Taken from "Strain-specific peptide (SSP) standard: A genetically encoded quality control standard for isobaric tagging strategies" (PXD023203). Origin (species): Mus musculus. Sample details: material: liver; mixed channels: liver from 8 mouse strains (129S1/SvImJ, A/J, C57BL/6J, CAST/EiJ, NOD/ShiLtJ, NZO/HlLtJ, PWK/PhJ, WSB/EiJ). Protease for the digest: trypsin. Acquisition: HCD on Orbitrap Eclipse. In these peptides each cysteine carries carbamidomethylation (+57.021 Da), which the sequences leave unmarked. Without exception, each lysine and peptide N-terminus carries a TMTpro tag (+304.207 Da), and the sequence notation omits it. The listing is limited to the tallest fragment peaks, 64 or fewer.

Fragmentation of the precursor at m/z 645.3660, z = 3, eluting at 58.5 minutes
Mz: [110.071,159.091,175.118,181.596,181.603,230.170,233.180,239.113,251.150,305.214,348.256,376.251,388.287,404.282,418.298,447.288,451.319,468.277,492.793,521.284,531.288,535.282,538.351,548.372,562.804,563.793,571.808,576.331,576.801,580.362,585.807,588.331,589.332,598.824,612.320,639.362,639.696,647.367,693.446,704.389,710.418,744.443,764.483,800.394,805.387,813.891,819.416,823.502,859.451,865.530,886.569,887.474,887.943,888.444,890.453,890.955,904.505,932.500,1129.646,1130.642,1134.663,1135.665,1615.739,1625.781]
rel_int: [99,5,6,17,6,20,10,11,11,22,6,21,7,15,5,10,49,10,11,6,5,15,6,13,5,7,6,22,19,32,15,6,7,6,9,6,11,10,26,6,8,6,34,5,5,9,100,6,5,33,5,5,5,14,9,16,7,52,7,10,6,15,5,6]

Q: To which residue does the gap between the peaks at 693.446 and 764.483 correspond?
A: Delta = 71.037; match: alanine (A) (residue mass 71.037).

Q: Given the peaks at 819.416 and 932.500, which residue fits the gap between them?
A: Gap: 113.084 | Match: leucine or isoleucine (L/I) | Residue mass: 113.084

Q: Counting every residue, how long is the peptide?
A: 13 amino acid residues.

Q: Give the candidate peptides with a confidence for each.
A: AAEAGDLHTALEK - secure

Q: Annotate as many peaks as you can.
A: immonium H = 110.07 | int(HT) = 239.11 | int(LH) = 251.15 | tag ion = 305.21 | a1 = 348.26 | b1 = 376.25 | b2 = 447.29 | y1 = 451.32 | y6-H2O++ = 492.79 | b8++ = 535.28 | b3 = 576.33 | b9-H2O++ = 576.80 | y2 = 580.36 | b9++ = 585.81 | b10-H2O++ = 612.32 | precursor-H2O+++ = 639.36 | precursor-NH3+++ = 639.70 | b4 = 647.37 | y3 = 693.45 | b5 = 704.39 | y4 = 764.48 | b6 = 819.42 | y5 = 865.53 | a7 = 904.51 | b7 = 932.50